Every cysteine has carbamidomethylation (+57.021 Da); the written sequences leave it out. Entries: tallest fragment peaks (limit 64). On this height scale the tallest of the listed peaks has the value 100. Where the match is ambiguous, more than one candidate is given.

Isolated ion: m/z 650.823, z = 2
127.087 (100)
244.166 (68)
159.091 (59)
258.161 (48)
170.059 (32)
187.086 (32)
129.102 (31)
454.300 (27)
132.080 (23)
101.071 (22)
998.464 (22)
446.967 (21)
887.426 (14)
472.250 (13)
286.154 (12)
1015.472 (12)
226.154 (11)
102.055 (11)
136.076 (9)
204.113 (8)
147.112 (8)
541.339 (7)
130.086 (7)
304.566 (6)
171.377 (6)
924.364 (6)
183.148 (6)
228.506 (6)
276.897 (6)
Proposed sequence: VWQDACSPLPK (98%)
Chemical formula: C58H89N15O17S
Theoretical neutral mass: 1299.6282 Da
Matched intensity: 55%
Cleavages seen: 6 of 10
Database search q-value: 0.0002
Fragment ions: y2 244.166, imm. W 159.091, a2 258.161, y1-H2O 129.102, y4 454.300, imm. Q 101.071, y9-NH3 998.464, y8 887.426, b2 286.154, y9 1015.472, y2-H2O 226.154, y1 147.112, y5 541.339, y1-NH3 130.086

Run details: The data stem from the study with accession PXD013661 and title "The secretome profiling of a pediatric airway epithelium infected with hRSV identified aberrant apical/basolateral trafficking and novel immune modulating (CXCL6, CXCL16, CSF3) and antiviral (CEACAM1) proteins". In terms of species, the sample is from Homo sapiens. Sample conditions: material: well-differentiated pediatric bronchial epithelial cell culture secretome; time: 96 hours post-infection. Cleaved with trypsin. Acquisition: HCD on Q Exactive.